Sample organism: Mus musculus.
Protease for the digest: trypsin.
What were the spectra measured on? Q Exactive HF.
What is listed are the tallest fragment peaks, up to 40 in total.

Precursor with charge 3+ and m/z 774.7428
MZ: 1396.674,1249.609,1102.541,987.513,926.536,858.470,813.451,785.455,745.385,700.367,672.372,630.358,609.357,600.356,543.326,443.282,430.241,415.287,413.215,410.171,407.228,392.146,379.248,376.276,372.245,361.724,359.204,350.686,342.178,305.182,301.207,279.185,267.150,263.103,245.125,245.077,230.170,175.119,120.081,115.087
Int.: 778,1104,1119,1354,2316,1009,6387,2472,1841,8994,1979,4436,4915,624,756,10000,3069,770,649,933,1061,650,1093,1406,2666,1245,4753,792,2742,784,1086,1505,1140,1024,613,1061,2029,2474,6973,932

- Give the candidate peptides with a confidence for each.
  (tmt)-AAAPC(cam)IIFFDELDSLAPSR
Reliability: 0.99
Other possibilities: none close

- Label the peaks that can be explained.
  443.282 = b3, 700.367 = b5, 120.081 = immonium F, 813.451 = b6, 359.204 = y3, 630.358 = y6, 430.241 = y4, 342.178 = y3-NH3, 372.245 = b2, 175.119 = y1, 785.455 = a6, 926.536 = b7, 230.170 = cleaved tag, 672.372 = a5, 745.385 = y7, 987.513 = y9, 1102.541 = y10, 1249.609 = y11, 301.207 = b1, 245.077 = int DE, 263.103 = int FD, 858.470 = y8, 410.171 = int FFD, 1396.674 = y12, 415.287 = a3, 543.326 = y5, 392.146 = int FDE, 413.215 = y4-NH3, 245.125 = y2-NH3

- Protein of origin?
  Peroxisomal ATPase PEX6 (Pex6, Q99LC9), residues 795 to 813.

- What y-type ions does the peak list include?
  y1, y3, y4, y5, y6, y7, y8, y9, y10, y11 and y12.

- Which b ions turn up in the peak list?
  b1, b2, b3, b5, b6 and b7.

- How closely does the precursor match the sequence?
  Calc. m/z 774.7382, error +5.9 ppm.